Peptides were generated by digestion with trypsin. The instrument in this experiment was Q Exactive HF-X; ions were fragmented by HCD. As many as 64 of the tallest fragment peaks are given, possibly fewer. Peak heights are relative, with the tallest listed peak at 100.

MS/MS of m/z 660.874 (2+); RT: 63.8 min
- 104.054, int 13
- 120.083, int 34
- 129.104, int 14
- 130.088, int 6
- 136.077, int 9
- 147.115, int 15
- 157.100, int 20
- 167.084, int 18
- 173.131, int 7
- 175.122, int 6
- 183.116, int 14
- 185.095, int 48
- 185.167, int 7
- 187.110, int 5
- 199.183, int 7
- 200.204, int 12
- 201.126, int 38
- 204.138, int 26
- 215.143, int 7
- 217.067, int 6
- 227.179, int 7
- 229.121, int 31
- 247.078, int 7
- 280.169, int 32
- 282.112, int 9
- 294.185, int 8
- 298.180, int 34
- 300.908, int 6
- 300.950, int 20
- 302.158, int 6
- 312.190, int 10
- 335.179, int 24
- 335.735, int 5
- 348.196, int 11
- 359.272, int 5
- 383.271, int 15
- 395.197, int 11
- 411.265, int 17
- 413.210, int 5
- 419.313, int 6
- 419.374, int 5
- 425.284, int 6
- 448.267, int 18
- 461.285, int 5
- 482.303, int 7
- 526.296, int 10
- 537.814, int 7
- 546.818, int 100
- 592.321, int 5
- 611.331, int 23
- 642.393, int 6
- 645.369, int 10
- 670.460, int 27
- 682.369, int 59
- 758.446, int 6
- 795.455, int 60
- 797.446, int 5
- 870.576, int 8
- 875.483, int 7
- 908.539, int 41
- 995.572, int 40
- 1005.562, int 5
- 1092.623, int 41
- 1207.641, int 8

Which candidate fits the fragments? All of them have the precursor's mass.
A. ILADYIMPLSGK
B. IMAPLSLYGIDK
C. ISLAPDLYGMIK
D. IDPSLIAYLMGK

D, namely IDPSLIAYLMGK. b and y ions matched in the spectrum: 4 for A, 4 for B, 6 for C and 14 for D.

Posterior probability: 0.99
Ion assignments:
147.12,y1
204.14,y2
335.18,y3
448.27,y4
611.33,y5
682.37,y6
795.46,y7
908.54,y8
995.57,y9
1092.62,y10
546.82,y10^2
229.12,b2
413.21,b4
526.30,b5
129.10,y1-H2O
130.09,y1-NH3
187.11,y2-NH3
537.81,y10-H2O^2
395.20,b4-H2O
201.13,a2
298.18,a3
157.10,internal PS-CO
167.08,internal PS-H2O
185.10,internal PS
199.18,internal LI-CO
227.18,internal LI
302.16,internal LMG
348.20,internal IAY
411.27,internal PSLI
461.29,internal LIAY
482.30,internal PSLIA
645.37,internal PSLIAY
104.05,immonium M
136.08,immonium Y